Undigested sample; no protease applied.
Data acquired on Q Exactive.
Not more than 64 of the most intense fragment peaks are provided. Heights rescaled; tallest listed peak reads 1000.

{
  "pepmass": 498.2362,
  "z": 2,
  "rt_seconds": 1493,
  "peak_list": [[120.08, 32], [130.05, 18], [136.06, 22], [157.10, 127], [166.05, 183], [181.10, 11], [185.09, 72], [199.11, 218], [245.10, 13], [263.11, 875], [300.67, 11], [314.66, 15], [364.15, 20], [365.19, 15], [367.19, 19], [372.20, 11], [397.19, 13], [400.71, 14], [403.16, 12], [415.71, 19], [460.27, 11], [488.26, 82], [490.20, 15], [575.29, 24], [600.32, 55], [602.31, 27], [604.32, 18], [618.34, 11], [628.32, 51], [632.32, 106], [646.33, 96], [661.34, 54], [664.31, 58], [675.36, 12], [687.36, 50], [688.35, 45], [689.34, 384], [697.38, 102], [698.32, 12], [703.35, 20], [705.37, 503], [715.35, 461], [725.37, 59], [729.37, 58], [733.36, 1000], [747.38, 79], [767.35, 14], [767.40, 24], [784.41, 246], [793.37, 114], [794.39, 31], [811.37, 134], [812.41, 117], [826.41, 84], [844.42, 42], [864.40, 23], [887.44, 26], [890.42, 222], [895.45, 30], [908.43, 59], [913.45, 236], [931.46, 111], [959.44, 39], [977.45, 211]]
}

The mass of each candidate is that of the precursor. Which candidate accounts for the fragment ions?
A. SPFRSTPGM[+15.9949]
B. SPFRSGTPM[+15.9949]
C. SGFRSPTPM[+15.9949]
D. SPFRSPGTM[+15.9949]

Candidate B, SPFRSGTPM[+15.9949].

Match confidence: 0.99
Peak assignments: 166.05 = y1 +M[+15.9949] | 263.11 = y2 +P | 364.15 = y3 +T | 664.31 = y6 +RSG | 811.37 = y7 +F | 908.43 = y8 +P | 185.09 = b2 +SP | 488.26 = b4 +FR | 575.29 = b5 +S | 632.32 = b6 +G | 733.36 = b7 +T | 367.19 = b7(2+) | 415.71 = b8(2+) +P | 199.11 = y2-CH4SO | 245.10 = y2-H2O | 403.16 = y4-H2O | 490.20 = y5-H2O | 747.38 = y7-CH4SO | 793.37 = y7-H2O | 397.19 = y7-H2O(2+) | 890.42 = y8-H2O | 715.35 = b7-H2O | 812.41 = b8-H2O | 157.10 = a2 | 460.27 = a4 | 604.32 = a6 | 705.37 = a7 | 646.33 = int. PFRSGT | 120.08 = F immonium